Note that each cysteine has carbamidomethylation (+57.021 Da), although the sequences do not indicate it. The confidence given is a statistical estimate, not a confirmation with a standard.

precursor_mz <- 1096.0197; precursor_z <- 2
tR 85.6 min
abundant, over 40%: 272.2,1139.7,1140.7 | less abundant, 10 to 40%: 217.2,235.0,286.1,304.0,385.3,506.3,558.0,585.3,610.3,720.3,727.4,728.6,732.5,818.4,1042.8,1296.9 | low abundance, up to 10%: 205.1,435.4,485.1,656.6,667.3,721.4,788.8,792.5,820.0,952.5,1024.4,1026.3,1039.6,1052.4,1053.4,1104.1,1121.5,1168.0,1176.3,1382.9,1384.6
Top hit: SESFTDAASGVPWEAAEALPR - 0.99
Precursor mass error: +0.9 ppm
Share of listed intensity explained: 61%
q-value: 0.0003
Protein match: Methionine biosynthesis protein MetW (metW, A0AAX3WK66)
Residues: 2-22
Organism: Methylorubrum extorquens
Observed mass: 2190.025 Da
Peaks accounted for: {"217.2": "b2", "272.2": "y2", "286.1": "b3-H2O", "304.0": "b3", "385.3": "y3", "585.3": "y5", "656.6": "y6", "667.3": "b6", "720.3": "b7-H2O", "727.4": "y7", "1024.4": "y9-H2O or a11", "1052.4": "b11", "1121.5": "y10-H2O or a12", "1139.7": "y10", "1140.7": "y10 isotope", "1382.9": "y13"}

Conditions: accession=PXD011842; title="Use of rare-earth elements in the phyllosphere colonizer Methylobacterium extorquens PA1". In terms of species, the sample is from Methylorubrum extorquens PA1. The sample: strain: PA1; material: bacterial cells. Peptides were generated by digestion with trypsin. Spectra were acquired by HCD fragmentation; the instrument was Orbitrap Fusion. The fragment scans are low resolution (about ±0.5 m/z).